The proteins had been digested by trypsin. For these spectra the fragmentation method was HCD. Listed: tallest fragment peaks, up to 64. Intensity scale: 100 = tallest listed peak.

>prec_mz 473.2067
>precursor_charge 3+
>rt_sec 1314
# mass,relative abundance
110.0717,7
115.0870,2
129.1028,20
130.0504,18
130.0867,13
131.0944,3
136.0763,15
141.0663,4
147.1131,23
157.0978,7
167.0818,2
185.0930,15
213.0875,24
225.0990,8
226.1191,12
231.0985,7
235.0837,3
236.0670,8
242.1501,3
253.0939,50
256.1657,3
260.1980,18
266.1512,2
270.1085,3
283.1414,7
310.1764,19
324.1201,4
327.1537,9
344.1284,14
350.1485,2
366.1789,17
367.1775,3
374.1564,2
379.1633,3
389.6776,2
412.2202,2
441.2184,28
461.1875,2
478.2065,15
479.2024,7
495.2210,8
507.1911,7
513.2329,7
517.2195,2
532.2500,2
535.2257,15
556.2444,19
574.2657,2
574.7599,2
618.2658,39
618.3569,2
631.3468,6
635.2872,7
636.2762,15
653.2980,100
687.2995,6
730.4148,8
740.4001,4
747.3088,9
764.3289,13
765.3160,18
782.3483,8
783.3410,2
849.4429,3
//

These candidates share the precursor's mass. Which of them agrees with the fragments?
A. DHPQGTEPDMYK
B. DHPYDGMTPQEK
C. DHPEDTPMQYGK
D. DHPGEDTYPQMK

Answer A: DHPQGTEPDMYK. Matched b and y ions per candidate: 13 for A, 4 for B, 3 for C and 3 for D.

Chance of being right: 0.99
Peak identities: 653.30 -> y5, 253.09 -> b2, 618.27 -> b6-H2O, 441.22 -> y3, 213.09 -> int PD, 147.11 -> y1, 129.10 -> y1-H2O, 310.18 -> y2, 556.24 -> y4, 765.32 -> b7, 136.08 -> immonium Y, 478.21 -> b4, 535.23 -> b5, 185.09 -> int PD-CO, 636.28 -> b6, 344.13 -> int PDM, 130.09 -> y1-NH3, 764.33 -> y6-H2O, 226.12 -> int PQ, 747.31 -> b7-H2O, 327.15 -> y5²⁺, 225.10 -> a2, 782.35 -> y6, 110.07 -> immonium H, 283.14 -> int PQG, 513.23 -> int PQGTE, 231.10 -> int TE, 507.19 -> int PDMY, 635.29 -> y5-H2O, 235.08 -> b2-H2O, 517.22 -> b5-H2O, 350.15 -> b3, 574.27 -> y10-H2O²⁺, 374.16 -> b7-H2O²⁺